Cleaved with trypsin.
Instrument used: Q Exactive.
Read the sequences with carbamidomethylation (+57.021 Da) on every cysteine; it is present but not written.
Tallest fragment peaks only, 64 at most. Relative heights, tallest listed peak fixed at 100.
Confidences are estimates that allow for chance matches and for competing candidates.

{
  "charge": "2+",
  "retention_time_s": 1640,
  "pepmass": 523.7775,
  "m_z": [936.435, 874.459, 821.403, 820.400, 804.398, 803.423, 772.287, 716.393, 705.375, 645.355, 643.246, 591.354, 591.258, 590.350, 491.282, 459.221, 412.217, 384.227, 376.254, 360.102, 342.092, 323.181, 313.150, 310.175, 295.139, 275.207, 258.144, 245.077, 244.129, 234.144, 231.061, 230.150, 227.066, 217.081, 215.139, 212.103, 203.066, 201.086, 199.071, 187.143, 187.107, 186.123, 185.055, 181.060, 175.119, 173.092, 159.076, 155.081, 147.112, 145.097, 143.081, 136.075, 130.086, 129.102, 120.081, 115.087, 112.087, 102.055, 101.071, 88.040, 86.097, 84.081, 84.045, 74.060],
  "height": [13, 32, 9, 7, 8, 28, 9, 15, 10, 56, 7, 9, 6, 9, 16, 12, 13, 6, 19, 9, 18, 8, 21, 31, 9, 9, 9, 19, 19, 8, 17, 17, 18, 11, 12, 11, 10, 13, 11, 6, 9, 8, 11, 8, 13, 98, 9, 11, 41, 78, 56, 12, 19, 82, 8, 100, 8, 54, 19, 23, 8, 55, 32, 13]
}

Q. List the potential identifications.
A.
- TAASAPTNVSK (prob. 99%)

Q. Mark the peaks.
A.
  74.060 a1
  84.081 imm K-NH3
  129.102 y1-H2O
  130.086 y1-NH3
  145.097 a2
  147.112 y1
  155.081 b2-H2O
  173.092 b2
  234.144 y2
  244.129 b3
  313.150 b4-H2O
  323.181 y6²⁺
  412.217 int. PTNV
  645.355 y6
  716.393 y7
  803.423 y8
  874.459 y9

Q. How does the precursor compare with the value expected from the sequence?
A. Using the theoretical m/z of 523.7775, one obtains an error of +0.1 ppm.

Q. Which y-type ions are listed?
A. y1, y2, y6, y7, y8 and y9.

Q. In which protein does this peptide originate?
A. RalBP1-associated Eps domain-containing protein 1 isoform a (REPS1, G7MQ88, Macaca mulatta), residues 681 to 691.

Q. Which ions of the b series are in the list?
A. b2 and b3.